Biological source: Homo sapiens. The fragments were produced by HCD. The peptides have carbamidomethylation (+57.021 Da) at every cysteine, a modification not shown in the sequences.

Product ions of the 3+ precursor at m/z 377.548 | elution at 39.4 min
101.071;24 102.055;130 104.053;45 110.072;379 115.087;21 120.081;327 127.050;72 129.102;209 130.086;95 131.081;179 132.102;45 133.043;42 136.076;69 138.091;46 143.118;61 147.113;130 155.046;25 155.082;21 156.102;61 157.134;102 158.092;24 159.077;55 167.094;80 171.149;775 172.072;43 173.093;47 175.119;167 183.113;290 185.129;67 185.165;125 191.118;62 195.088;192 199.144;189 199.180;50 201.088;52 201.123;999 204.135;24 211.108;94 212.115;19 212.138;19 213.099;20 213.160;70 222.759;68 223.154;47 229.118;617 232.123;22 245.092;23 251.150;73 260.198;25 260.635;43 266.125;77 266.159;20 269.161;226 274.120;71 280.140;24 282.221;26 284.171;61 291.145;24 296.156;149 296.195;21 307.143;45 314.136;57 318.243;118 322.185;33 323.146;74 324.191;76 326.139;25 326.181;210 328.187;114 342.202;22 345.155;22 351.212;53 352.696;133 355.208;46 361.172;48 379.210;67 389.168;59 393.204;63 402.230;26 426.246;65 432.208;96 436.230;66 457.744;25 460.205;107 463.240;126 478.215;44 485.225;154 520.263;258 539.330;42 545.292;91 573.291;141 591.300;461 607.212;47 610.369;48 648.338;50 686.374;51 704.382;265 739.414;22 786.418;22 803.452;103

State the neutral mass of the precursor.
1129.622 Da, obtained as 3 × (m/z − 1.00728).

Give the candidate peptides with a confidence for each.
VVEVLAGHGHL
Reliability: confident

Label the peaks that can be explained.
immonium E	102.055
immonium H	110.072
y1+	132.102
a2+	171.149
b2+	199.144
y4++	232.123
y2-H2O+	251.150
y5++	260.635
int. AGH	266.125
y2+	269.161
y6++	296.156
int. AGHG	323.146
int. EVL-H2O	324.191
y3+	326.181
b3+	328.187
int. EVL	342.202
y7++	352.696
int. LAGH	379.210
int. GHGH	389.168
y8++	402.230
y9-H2O++	457.744
y4+	463.240
y5+	520.263
y6+	591.300
y7+	704.382
y8+	803.452

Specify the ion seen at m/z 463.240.
The peak at m/z 463.240 comes from y4+, that is, the last 4 residues (HGHL), charge 1+.

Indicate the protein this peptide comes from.
Fatty acid synthase (FASN, P49327), residues 1242 to 1252.

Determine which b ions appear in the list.
b2 and b3.

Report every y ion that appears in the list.
y1, y2, y3, y4, y5, y6, y7 and y8.